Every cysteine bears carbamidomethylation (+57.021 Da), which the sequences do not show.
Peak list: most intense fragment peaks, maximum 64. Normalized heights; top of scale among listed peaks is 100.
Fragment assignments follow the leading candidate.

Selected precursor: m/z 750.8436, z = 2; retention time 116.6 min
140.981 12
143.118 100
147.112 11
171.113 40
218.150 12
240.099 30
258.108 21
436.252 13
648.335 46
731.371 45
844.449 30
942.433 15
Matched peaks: a2 = 143.118, y1 = 147.112, b2 = 171.113, y2 = 218.150, internal EQ-H2O = 240.099, internal EQ = 258.108, y4 = 436.252, y6 = 648.335, y7-H3PO4 = 731.371, y8-H3PO4 = 844.449, y8 = 942.433
Call: GIEQMLT[+79.9663]PDAFAK - near certain
Modifications: phosphorylation on T7; Formula: C63H102N15O23PS; Calculated monoisotopic mass: 1499.6731 Da; Precursor mass error: -0.3 ppm; Bond coverage: 6 of 12; From protein: Rap-GAP domain-containing protein (sipa-1, H2L2C2); Observed mass: 1499.673 Da; Order taken from the database: G1-I2, E3-M5, L6-T7, P8-D9, A10-F11

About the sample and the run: Material from Caenorhabditis elegans was analysed. Sample conditions: material: whole animals, neuronal proteins labelled by TurboID; genotype: pan-neuronal pkc-1(A160E) gain of function; pan-neuronal TurboID; time: young adult; extract: streptavidin-enriched proteins, phosphopeptides. Cleaved with trypsin. Spectra were acquired by HCD fragmentation; the instrument was Q Exactive HF.